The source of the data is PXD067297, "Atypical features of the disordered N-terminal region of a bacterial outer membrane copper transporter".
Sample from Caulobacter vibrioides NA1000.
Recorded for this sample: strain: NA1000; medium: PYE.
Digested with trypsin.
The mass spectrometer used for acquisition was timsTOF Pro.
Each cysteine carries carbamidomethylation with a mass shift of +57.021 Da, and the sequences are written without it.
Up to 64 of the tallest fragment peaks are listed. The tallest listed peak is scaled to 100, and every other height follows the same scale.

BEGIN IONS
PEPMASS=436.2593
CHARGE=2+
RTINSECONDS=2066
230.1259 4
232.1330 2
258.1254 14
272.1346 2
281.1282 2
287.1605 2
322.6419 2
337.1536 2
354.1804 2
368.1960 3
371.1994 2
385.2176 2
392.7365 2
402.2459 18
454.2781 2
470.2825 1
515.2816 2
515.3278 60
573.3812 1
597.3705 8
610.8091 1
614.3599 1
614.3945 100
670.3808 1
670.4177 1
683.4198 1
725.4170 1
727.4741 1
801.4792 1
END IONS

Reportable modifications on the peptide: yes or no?
No, nothing to report.

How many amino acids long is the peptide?
The peptide is 7 residues long.

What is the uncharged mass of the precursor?
The expression (m/z − 1.00728) × 2 evaluates to 870.504 Da.

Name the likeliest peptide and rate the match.
AWVLLNR
P(correct): 95%

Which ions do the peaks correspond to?
a2 = 230.1259, b2 = 258.1254, y2-NH3 = 272.1346, y3-NH3 = 385.2176, y3 = 402.2459, b4 = 470.2825, y4 = 515.3278, y5-NH3 = 597.3705, y5 = 614.3945

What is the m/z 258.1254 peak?
The peak at m/z 258.1254 comes from b2, that is, the first 2 residues (AW), charge 1+.

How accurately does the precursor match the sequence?
The calculated m/z comes out at 436.2611, for an error of -4.0 ppm.